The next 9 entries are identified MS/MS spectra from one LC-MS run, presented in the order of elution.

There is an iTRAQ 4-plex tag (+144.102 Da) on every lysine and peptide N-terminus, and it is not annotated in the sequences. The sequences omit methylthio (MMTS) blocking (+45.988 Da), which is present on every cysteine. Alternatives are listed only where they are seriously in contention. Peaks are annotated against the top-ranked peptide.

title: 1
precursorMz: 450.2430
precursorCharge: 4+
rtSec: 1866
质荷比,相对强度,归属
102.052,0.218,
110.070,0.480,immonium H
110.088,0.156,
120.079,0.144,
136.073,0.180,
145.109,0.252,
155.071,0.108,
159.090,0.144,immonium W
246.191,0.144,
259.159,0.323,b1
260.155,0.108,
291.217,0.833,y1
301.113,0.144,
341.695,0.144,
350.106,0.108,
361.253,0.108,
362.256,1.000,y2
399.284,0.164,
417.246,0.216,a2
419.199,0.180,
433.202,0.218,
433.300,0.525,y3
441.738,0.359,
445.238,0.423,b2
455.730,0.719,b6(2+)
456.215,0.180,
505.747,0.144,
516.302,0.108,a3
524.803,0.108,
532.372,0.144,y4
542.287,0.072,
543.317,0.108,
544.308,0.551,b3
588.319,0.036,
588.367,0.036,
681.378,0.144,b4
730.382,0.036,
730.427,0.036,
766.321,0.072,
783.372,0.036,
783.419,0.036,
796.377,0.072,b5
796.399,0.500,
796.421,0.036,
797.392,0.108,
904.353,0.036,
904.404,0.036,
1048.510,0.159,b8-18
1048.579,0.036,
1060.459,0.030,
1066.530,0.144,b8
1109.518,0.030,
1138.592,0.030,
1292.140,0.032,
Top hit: NWVHDNVGAEVAAK
Confidence: 90%
Species: Corchorus olitorius; Precursor neutral mass: 1796.943 Da

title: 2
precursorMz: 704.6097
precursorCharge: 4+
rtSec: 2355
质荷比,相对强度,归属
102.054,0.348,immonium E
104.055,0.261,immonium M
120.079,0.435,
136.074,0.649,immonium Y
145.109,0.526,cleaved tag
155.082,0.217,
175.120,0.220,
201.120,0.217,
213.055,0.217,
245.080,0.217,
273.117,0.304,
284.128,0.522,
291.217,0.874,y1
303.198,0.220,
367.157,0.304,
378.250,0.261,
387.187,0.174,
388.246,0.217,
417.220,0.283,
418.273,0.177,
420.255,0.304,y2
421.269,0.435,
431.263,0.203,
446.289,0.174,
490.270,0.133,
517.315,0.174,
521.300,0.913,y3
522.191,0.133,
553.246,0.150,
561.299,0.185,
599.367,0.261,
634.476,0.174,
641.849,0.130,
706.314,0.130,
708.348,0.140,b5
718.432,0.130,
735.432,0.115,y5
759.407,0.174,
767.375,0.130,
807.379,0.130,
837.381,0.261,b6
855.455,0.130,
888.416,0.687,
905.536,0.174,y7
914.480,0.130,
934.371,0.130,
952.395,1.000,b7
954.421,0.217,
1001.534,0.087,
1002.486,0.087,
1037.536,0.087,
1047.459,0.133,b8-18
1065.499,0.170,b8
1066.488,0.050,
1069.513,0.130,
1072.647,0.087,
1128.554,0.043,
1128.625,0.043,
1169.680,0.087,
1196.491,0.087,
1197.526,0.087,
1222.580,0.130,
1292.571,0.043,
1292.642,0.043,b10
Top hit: ISM[Oxidation]SEEDLLNAPGETYAVTLTEK
Confidence: 90%
Species: Corchorus olitorius; Precursor neutral mass: 2814.410 Da

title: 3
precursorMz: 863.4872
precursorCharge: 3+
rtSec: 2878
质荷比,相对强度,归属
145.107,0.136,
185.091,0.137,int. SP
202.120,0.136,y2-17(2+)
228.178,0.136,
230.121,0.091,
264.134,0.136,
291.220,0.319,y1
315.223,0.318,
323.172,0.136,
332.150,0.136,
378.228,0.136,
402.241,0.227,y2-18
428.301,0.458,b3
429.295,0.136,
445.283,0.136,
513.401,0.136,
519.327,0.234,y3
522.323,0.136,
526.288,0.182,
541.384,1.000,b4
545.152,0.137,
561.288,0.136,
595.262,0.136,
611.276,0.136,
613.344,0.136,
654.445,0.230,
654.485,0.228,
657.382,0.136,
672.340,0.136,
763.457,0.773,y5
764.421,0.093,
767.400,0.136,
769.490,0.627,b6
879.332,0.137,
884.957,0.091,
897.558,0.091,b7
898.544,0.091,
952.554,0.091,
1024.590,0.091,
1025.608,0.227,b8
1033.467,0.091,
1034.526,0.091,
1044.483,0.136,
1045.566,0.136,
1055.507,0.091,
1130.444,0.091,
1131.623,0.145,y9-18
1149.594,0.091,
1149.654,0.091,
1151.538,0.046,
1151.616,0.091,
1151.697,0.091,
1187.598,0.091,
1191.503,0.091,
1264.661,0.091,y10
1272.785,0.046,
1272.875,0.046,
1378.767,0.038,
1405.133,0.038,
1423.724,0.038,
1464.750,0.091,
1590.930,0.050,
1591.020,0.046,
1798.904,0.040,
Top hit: GLLLIDQQLVSDPTTSPFVEK
Confidence: 90%
Species: Corchorus olitorius; Precursor neutral mass: 2587.440 Da

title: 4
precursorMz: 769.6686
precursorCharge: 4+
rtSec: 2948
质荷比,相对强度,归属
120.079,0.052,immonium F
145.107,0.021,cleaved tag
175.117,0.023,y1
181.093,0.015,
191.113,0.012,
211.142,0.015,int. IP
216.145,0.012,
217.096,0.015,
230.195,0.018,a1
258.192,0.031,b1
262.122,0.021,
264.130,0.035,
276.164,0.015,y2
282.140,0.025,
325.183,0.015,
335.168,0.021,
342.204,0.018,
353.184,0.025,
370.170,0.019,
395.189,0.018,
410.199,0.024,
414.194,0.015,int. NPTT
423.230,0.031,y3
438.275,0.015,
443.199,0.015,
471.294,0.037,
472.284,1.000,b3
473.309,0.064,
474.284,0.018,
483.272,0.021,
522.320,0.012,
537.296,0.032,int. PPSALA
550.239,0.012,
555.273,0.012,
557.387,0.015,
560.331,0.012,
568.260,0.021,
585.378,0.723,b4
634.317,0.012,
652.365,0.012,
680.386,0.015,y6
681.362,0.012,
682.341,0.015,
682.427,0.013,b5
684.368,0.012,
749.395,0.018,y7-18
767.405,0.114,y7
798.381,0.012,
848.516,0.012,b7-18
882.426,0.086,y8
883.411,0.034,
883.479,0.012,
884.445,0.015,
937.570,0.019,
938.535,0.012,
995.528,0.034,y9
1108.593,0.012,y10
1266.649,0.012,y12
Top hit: IVDIPPSALAFNPTTGAGTIIDSGTVFTR
Confidence: 90%
Species: Corchorus olitorius; Precursor neutral mass: 3074.645 Da

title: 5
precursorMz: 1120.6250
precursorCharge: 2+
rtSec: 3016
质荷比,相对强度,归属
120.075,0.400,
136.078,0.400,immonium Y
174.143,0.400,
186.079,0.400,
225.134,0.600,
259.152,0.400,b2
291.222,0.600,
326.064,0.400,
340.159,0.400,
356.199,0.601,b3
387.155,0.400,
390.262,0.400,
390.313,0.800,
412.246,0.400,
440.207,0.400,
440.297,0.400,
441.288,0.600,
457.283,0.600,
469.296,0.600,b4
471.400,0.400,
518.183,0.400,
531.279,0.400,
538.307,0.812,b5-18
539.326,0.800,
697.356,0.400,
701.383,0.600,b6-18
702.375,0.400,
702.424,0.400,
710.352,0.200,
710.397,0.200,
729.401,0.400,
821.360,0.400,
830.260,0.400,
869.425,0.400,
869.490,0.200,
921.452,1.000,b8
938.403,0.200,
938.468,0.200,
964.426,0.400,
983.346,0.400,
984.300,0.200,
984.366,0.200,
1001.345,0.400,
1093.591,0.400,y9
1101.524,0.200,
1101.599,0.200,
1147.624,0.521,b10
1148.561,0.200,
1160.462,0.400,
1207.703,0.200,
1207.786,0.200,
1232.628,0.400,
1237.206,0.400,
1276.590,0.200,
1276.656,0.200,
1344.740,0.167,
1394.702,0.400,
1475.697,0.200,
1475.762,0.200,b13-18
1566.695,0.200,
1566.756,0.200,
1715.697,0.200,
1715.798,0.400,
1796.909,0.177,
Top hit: GGPISYSDLIQFAAQSAVK
Confidence: 90%
Species: Corchorus olitorius; Precursor neutral mass: 2239.235 Da

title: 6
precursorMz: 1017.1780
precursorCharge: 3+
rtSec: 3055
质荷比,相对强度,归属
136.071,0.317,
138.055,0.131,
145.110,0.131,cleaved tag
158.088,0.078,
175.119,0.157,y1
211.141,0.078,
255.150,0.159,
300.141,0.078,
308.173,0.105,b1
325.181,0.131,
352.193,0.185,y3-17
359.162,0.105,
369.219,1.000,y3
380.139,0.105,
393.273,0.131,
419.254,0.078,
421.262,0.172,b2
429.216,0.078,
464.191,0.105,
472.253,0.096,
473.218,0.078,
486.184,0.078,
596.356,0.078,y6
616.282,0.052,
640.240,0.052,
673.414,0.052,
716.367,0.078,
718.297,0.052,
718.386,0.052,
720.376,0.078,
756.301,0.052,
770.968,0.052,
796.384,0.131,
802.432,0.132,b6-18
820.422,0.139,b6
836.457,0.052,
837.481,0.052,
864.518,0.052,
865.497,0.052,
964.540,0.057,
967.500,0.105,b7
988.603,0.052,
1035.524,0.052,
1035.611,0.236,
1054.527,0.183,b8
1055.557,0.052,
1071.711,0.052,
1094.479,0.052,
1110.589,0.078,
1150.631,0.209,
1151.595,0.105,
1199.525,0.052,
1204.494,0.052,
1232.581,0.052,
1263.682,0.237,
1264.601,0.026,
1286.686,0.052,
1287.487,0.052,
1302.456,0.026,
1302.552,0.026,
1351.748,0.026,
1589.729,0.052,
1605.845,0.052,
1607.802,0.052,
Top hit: YIPSNTFSYYDQVLDATAM[Oxidation]LGAVPPR
Confidence: 90%
Species: Corchorus olitorius; Precursor neutral mass: 3048.512 Da

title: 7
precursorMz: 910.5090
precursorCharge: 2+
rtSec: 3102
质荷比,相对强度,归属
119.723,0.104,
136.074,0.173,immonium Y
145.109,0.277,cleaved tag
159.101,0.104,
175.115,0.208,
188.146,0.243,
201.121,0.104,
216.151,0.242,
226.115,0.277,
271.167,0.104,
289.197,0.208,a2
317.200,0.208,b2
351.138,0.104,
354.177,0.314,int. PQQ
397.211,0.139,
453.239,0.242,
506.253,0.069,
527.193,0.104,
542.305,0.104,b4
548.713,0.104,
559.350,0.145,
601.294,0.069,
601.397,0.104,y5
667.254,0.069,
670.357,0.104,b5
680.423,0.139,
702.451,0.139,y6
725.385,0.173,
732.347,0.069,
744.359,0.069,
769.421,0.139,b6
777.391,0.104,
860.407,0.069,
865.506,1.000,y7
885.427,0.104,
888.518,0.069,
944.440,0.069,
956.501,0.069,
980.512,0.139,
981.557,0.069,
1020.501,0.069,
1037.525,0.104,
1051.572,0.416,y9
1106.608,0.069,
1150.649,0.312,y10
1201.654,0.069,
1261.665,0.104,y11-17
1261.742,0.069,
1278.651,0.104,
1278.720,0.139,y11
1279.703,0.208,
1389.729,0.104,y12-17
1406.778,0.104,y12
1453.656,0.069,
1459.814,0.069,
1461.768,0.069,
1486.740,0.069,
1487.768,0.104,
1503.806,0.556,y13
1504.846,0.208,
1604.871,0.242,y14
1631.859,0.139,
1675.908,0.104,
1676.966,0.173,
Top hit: ATPQQVADYTLSLLR
Confidence: 99%
Species: Corchorus olitorius; Precursor neutral mass: 1819.003 Da

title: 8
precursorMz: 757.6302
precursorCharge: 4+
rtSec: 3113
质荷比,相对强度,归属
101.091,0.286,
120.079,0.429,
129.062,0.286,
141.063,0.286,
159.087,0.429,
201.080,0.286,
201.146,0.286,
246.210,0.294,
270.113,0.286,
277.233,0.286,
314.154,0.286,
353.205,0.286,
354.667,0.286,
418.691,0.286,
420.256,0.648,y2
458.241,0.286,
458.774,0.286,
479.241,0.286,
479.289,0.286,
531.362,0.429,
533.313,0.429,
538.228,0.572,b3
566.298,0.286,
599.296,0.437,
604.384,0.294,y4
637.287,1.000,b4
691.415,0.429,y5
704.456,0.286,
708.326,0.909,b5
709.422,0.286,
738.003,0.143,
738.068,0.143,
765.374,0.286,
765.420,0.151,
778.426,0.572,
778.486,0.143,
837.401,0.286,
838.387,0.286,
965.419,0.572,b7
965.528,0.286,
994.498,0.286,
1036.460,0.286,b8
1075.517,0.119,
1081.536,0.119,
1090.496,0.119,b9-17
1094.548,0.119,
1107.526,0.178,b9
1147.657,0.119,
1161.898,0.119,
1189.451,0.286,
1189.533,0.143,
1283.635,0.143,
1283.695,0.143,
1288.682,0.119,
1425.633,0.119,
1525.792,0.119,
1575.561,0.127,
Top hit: DYDVAEQAAALEASLDGTVWSSAIEK
Confidence: 90%
Species: Corchorus olitorius; Precursor neutral mass: 3026.492 Da

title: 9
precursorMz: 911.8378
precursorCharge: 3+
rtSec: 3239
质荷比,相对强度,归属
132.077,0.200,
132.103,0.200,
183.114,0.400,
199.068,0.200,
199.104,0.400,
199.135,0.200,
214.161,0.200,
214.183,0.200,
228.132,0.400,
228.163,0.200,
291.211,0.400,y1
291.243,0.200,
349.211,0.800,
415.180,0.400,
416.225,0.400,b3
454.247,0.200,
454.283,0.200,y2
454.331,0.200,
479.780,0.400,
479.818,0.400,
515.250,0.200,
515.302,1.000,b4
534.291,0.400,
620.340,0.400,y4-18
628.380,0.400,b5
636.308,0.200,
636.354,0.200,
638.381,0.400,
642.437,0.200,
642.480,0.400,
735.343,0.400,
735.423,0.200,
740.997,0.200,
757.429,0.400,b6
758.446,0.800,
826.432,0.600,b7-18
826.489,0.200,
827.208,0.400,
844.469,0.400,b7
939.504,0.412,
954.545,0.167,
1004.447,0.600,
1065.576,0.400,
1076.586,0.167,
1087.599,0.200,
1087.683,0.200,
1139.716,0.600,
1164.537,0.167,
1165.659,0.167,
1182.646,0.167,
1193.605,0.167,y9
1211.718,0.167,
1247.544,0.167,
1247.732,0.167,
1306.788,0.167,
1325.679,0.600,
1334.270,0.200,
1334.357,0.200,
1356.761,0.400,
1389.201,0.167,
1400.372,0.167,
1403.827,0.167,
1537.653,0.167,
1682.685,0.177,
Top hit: VGDVIESIQVVSGLDNLVNPSYK
Confidence: 90%
Species: Corchorus olitorius; Precursor neutral mass: 2732.492 Da

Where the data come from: The sample analysed here came from Corchorus olitorius. The study asks how the extracellular matrix (cell wall) proteome of jute seedlings changes over time after infection with the stem rot fungus Macrophomina phaseolina. An uninfected control and samples taken at 24, 48 and 96 hours post infection were labelled with iTRAQ 4-plex, pooled, split by SCX into eight fractions and analysed by LC-MS/MS, with four biological replicates described. Recorded for this sample: run type: fraction series; material: seedling extracellular matrix; extract: CaCl2-extracted cell wall proteins; itraq mix: uninfected control (114), Macrophomina phaseolina infected 24 h (115), 48 h (116), 96 h (117); fraction: SCX fraction 3. The protease used was trypsin. Mass spectrometer used: TripleTOF 6600.